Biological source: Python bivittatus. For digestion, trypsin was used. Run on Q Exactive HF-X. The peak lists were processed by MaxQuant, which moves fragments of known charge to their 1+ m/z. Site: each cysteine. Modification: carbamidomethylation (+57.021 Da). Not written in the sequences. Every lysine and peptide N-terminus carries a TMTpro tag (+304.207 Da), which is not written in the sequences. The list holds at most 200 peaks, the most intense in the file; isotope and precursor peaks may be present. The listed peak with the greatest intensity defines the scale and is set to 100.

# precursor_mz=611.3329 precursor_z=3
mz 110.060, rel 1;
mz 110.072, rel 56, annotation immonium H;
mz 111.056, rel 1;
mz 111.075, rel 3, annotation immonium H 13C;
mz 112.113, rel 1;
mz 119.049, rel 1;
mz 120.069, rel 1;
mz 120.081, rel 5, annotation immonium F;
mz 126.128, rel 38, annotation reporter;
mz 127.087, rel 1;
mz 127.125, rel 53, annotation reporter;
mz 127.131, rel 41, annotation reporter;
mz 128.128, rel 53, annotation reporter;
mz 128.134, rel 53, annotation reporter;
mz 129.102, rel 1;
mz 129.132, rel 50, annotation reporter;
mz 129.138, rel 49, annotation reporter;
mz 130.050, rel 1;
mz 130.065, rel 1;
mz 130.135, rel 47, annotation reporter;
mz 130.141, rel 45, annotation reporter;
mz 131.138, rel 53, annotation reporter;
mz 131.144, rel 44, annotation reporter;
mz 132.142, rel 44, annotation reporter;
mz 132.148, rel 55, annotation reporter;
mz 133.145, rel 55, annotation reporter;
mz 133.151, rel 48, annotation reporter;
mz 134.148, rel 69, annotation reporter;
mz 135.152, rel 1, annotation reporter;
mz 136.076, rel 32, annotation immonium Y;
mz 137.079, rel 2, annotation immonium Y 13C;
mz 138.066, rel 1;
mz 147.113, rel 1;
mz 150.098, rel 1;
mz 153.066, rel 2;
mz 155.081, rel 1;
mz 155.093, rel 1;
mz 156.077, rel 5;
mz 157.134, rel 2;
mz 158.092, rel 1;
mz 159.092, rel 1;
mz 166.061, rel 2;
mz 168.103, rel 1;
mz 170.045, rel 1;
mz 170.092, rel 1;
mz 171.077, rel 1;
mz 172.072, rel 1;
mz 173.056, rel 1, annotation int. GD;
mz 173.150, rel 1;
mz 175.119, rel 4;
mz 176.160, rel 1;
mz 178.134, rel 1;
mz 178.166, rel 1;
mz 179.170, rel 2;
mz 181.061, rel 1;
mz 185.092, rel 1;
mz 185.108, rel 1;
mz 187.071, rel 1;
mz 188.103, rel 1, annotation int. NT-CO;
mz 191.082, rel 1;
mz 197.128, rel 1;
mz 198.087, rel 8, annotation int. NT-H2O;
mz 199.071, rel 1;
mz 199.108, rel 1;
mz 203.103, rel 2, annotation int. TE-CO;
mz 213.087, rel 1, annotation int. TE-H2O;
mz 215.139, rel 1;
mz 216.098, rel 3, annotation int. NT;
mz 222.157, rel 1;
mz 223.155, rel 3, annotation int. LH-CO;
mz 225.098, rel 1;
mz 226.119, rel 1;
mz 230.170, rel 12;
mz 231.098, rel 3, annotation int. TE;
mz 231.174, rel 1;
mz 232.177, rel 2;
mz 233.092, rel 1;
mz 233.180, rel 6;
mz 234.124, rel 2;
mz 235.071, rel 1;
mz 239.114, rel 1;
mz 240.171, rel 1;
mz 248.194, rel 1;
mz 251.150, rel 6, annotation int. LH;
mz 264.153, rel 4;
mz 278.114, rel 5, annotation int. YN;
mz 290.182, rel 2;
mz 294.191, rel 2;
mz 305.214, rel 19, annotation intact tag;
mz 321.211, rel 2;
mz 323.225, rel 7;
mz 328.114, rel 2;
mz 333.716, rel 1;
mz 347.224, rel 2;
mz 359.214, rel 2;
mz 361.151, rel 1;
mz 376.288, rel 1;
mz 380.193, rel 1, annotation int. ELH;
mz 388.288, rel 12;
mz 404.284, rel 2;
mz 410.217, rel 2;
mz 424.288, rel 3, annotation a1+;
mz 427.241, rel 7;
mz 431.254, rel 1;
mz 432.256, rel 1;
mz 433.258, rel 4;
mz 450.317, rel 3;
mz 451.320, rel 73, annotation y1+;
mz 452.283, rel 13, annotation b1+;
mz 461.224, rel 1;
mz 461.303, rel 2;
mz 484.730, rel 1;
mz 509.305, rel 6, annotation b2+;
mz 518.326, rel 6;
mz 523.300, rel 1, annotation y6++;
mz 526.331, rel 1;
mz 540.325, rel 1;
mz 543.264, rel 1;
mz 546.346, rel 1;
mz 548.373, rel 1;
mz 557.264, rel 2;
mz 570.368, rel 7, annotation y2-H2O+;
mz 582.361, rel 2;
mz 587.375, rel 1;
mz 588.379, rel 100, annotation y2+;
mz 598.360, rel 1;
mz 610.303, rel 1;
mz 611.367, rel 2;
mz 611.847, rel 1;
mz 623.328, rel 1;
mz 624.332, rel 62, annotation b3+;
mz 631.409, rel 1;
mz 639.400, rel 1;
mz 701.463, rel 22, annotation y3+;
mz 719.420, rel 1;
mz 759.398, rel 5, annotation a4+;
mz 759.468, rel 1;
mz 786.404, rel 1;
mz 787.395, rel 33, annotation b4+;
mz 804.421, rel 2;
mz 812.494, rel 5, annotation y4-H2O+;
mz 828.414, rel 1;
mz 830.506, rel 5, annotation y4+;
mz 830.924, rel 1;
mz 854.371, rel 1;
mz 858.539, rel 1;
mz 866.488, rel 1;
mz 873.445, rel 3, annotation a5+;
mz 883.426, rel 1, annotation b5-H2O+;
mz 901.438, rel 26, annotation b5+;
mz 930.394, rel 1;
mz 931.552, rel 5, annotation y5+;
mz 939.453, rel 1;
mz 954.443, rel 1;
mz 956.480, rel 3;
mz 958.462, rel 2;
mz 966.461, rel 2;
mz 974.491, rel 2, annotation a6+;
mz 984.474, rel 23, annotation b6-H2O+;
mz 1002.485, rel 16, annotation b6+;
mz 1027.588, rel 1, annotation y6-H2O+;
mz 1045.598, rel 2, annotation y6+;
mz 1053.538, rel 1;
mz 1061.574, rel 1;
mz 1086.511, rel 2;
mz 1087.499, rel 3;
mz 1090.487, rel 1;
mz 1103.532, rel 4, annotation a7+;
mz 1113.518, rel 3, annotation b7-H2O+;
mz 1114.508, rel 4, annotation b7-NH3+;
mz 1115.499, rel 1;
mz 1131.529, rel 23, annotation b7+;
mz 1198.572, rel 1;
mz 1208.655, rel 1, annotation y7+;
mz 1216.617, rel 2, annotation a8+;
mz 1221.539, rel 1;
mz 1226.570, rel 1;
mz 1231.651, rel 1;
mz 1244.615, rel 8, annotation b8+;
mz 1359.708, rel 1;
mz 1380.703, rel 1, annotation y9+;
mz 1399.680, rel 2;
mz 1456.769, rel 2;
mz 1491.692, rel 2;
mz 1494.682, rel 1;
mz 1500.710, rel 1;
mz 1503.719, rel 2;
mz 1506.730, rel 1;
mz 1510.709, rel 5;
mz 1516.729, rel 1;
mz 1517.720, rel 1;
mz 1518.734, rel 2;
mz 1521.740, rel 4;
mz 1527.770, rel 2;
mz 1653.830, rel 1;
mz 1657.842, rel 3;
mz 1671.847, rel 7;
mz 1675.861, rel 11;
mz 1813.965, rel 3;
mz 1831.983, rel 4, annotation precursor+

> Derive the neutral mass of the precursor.
The m/z less the proton mass (1.00728), all multiplied by 3, is 1830.977 Da.

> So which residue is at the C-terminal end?
Residue: lysine (K).

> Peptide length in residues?
Its length is 10 residues.

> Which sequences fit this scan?
FGDYNTELHK, 0.99

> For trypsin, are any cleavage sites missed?
Zero.

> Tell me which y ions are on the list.
y1, y2, y3, y4, y5, y6, y7 and y9.

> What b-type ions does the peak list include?
b1, b2, b3, b4, b5, b6, b7 and b8.